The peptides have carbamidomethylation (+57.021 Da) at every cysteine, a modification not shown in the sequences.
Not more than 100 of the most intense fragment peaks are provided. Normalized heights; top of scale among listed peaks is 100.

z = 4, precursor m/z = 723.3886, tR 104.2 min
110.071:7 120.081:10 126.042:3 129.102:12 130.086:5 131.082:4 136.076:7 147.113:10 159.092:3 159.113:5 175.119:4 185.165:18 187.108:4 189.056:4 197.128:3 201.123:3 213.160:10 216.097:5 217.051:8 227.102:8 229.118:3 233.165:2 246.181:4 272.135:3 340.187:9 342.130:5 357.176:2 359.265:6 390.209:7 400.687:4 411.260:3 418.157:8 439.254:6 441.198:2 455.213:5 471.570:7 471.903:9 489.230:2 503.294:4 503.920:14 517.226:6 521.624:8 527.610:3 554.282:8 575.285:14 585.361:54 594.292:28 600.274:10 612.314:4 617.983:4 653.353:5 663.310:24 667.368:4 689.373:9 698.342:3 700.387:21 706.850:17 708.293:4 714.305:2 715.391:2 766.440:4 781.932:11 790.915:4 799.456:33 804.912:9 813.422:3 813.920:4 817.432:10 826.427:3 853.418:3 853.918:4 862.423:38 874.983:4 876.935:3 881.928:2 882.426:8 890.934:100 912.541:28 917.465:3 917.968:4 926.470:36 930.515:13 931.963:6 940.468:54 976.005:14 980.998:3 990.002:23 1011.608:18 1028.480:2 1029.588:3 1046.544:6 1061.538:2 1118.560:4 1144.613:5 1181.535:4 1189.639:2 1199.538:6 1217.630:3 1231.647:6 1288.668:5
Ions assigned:
m/z 147.113: y1
m/z 246.181: y2
m/z 359.265: y3
m/z 585.361: y5
m/z 700.387: y6
m/z 799.456: y7
m/z 912.541: y8
m/z 1011.608: y9
m/z 272.135: b2
m/z 663.310: b5
m/z 400.687: b6++
m/z 1028.480: b8
m/z 706.850: b11++
m/z 471.570: b11+++
m/z 503.920: b12+++
m/z 804.912: b13++
m/z 862.423: b14++
m/z 575.285: b14+++
m/z 890.934: b15++
m/z 594.292: b15+++
m/z 940.468: b16++
m/z 990.002: b17++
m/z 1046.544: b18++
m/z 129.102: y1-H2O
m/z 130.086: y1-NH3
m/z 698.342: b11-NH3++
m/z 853.418: b14-H2O++
m/z 853.918: b14-NH3++
m/z 881.928: b15-H2O++
m/z 931.963: b16-NH3++
m/z 980.998: b17-H2O++
m/z 185.165: internal VL-CO
m/z 197.128: internal PV
m/z 201.123: internal ID-CO
m/z 213.160: internal VL
m/z 227.102: internal EP
m/z 229.118: internal ID
m/z 340.187: internal PEL
m/z 342.130: internal DPE
m/z 439.254: internal PELV
m/z 441.198: internal EPVD
m/z 455.213: internal DPEL
m/z 110.071: immonium H
m/z 136.076: immonium Y
m/z 471.903: b11+++ M+1
Interpretation: RDYIDHVERVEPVDGVVLVDPELVK (near certain)
Modifications: none
Formula: C129H208N34O41
Mass error: +0.6 ppm
Explained intensity: 67%
Cleavages seen: 17 of 24
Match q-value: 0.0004
Protein match: S-arrestin (SAG, P08168)
Protein positions: 29-53
Organism: Bos taurus
Measured neutral mass: 2889.525 Da

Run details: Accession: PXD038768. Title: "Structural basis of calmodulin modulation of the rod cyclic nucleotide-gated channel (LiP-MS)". Material from Bos taurus was analysed. Sample conditions: material: rod outer segment membranes. Cleaved with trypsin. Measured on Orbitrap Exploris 480 (HCD).